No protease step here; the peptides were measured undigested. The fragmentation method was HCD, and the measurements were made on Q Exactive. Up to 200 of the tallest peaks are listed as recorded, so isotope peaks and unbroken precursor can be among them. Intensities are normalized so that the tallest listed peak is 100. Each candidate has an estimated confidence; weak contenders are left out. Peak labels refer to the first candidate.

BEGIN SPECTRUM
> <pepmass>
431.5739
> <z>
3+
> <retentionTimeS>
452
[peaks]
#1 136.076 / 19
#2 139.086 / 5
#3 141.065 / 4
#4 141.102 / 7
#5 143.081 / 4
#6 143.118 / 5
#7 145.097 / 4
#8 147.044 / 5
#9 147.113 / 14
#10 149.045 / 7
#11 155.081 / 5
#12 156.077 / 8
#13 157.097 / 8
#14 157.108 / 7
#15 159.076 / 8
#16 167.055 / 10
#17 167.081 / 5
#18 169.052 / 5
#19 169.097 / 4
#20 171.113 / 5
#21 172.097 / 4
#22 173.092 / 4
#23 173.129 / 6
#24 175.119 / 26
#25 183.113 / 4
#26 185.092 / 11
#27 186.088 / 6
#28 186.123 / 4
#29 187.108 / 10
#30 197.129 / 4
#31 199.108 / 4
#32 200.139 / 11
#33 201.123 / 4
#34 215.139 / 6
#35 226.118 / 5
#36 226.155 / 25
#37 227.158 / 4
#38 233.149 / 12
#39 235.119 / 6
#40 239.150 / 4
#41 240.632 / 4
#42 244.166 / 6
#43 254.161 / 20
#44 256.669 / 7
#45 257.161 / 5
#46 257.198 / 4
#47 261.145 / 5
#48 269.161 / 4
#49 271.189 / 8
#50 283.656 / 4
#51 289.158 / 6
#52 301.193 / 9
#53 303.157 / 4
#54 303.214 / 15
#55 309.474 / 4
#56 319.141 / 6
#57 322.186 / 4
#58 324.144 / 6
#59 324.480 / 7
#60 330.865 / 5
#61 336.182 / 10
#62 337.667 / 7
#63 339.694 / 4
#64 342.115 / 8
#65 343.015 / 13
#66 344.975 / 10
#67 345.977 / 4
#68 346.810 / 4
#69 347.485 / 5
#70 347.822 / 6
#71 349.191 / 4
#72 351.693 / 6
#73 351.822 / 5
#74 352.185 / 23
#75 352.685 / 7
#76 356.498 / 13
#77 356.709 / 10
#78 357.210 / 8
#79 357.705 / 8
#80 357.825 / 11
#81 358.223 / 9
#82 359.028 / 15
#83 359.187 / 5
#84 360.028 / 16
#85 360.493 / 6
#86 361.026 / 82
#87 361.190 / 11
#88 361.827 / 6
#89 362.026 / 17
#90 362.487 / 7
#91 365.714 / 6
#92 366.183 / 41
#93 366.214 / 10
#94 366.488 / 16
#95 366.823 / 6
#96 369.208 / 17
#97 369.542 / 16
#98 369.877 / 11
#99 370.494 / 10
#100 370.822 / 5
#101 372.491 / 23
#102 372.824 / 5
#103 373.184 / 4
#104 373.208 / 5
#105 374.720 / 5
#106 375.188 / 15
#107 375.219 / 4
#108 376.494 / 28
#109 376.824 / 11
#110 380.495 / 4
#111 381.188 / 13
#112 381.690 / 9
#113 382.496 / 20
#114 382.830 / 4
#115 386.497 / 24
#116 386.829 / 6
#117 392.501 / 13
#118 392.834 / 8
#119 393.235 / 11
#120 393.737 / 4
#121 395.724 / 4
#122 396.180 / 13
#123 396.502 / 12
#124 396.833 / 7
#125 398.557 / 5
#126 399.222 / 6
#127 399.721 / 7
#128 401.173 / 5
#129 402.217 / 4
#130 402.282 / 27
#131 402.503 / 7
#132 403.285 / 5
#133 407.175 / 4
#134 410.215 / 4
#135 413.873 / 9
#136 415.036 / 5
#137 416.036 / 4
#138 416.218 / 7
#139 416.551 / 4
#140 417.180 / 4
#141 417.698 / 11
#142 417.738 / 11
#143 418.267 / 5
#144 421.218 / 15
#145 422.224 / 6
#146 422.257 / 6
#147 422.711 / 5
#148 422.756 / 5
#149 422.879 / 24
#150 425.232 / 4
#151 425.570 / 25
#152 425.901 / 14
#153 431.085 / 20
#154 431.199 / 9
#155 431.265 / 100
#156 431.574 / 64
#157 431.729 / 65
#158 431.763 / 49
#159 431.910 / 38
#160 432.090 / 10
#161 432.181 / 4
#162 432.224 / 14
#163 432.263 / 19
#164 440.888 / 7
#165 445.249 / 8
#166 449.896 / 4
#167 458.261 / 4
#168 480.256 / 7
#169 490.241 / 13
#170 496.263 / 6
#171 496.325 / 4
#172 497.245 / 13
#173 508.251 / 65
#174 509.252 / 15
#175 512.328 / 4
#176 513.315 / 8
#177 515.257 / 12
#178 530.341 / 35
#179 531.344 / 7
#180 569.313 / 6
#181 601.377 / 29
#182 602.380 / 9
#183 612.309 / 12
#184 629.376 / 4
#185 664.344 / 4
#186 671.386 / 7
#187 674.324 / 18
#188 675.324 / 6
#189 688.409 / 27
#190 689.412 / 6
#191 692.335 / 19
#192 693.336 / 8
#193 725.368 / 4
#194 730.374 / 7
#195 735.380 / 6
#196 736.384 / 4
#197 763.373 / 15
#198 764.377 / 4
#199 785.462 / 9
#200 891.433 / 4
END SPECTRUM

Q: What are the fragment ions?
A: 136.076 immonium Y, 157.108 y1-18, 175.119 y1, 257.161 y4-17^2+, 301.193 y5^2+, 303.157 b5^2+, 303.214 y2, 337.667 b6-18^2+, 373.184 b7-18^2+, 393.235 y7^2+, 393.737 y7^2+ 13C, 402.282 y3, 403.285 y3 13C, 421.218 b3, 422.224 b3 13C, 425.570 prec-18^3+, 425.901 prec-18^3+ 13C, 431.574 prec^3+, 431.910 prec^3+ 13C, 480.256 a4, 490.241 b4-18, 508.251 b4, 509.252 b4 13C, 512.328 y4-18, 513.315 y4-17, 530.341 y4, 531.344 y4 13C, 601.377 y5, 602.380 y5 13C, 664.344 a6, 671.386 y6-17, 674.324 b6-18, 675.324 b6-18 13C, 688.409 y6, 689.412 y6 13C, 692.335 b6, 693.336 b6 13C, 735.380 a7, 736.384 a7 13C, 763.373 b7, 764.377 b7 13C, 785.462 y7, 891.433 b8

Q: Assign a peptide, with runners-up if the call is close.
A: RTYSPSAQVKR
Probability: 99%
Alternatives: none in contention

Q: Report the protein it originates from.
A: Ras and Rab interactor 1 (RIN1, Q13671), residues 504 to 514.